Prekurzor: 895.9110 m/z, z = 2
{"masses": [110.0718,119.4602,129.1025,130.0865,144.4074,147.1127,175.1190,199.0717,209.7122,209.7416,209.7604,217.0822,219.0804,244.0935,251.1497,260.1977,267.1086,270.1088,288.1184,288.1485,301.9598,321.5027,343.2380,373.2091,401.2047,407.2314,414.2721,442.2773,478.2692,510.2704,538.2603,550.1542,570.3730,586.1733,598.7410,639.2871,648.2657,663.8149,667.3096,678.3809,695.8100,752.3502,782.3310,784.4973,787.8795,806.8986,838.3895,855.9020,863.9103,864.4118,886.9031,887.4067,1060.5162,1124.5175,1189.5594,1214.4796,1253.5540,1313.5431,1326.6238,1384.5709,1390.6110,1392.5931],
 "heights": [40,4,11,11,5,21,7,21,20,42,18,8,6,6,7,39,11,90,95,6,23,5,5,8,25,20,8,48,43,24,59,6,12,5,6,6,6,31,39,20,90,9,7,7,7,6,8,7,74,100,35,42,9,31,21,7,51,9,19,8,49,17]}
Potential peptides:
  DTAIHEDDSETVAM(+15.99)IK 99%
PTMs: oxidation on M14
Calculated monoisotopic mass: 1789.8040 Da
Precursor error: +1.9 ppm
Explained intensity: 80%
Cleavages seen: 13 of 15
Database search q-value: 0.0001
Stretches of unproven order: D8-E10
Assignments: imm H at 110.0718; y1-H2O at 129.1025; y1-NH3 at 130.0865; y1 at 147.1127; b2-H2O at 199.0717; b2 at 217.0822; AM(+15.99) internal at 219.0804; IH internal at 251.1497; y2 at 260.1977; HE internal at 267.1086; b3-H2O at 270.1088; b3 at 288.1184; a4 at 373.2091; b4 at 401.2047; y3 at 407.2314; y4-CH4SO at 414.2721; y4 at 478.2692; b5 at 538.2603; b11-H2O^2+ at 598.7410; b12-H2O^2+ at 648.2657; y12-CH4SO^2+ at 663.8149; b6 at 667.3096; y6 at 678.3809; y12^2+ at 695.8100; y13^2+ at 752.3502; b7 at 782.3310; y14^2+ at 787.8795; y15^2+ at 838.3895; p-CH4SO^2+ at 863.9103; p-CH4SO^2+ iso1 at 864.4118; p-H2O^2+ at 886.9031; p-NH3^2+ at 887.4067; y10-CH4SO at 1060.5162; y10 at 1124.5175; y11-CH4SO at 1189.5594; b11 at 1214.4796; y11 at 1253.5540; b12 at 1313.5431; b13 at 1384.5709; y12 at 1390.6110

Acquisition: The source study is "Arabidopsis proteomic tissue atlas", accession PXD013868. The material is from Arabidopsis thaliana. Experimental condition: strain: Columbia-0; genotype: wild type. The protease used was trypsin. Spectra were recorded on Q Exactive HF using HCD fragmentation.